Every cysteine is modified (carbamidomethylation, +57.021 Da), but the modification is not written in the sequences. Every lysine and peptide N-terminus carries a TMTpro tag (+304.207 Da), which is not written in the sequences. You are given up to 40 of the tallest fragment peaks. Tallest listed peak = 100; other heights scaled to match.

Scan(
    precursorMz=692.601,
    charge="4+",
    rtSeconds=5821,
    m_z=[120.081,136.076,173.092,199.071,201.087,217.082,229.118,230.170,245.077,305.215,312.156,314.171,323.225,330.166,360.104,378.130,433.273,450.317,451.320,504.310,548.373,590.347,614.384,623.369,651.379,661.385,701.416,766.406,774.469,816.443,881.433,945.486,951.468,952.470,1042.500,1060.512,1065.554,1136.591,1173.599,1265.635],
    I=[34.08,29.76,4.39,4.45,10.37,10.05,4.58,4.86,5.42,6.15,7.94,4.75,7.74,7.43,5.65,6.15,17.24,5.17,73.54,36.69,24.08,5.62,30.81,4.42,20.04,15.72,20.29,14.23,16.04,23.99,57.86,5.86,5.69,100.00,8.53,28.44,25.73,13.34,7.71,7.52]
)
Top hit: QAFDDAIAELDTLN[Deamidated]EDSYK (secure, 99%)
Modifications: deamidation on N14
Intensity explained: 88%
Taxon: Rattus norvegicus
Precursor neutral mass: 2766.375 Da
Stretches of unproven order: L10-T12
Explained peaks: 952.470: b6, 451.320: y1, 881.433: b5, 504.310: b2, 120.081: Imm-F, 614.384: y2, 136.076: Imm-Y, 1060.512: y6, 1065.554: b7, 816.443: y4, 701.416: y3, 651.379: b3, 433.273: b1, 766.406: b4, 1136.591: b8, 201.087: int(AE), 217.082: int(DT), 1042.500: y6-H2O, 312.156: int(LDT-H2O), 1173.599: y7, 1265.635: b9, 330.166: int(LDT), 305.215: cleaved tag, 378.130: int(FDD), 945.486: y5, 360.104: int(N[Deamidated]ED), 245.077: int(N[Deamidated]E), 314.171: int(IAE), 229.118: int(LD), 199.071: int(DT-H2O), 173.092: int(AE-CO)

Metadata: Taxonomy: Rattus norvegicus. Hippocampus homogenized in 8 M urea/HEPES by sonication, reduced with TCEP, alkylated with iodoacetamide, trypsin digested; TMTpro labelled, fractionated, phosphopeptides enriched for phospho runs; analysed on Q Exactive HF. Experimental condition: material: hippocampus; time: young adult (8 weeks old at start); tmt mix: ethanol gavage and water gavage rats; fraction: 12. Protein digestion was performed with trypsin. Spectra from Q Exactive HF.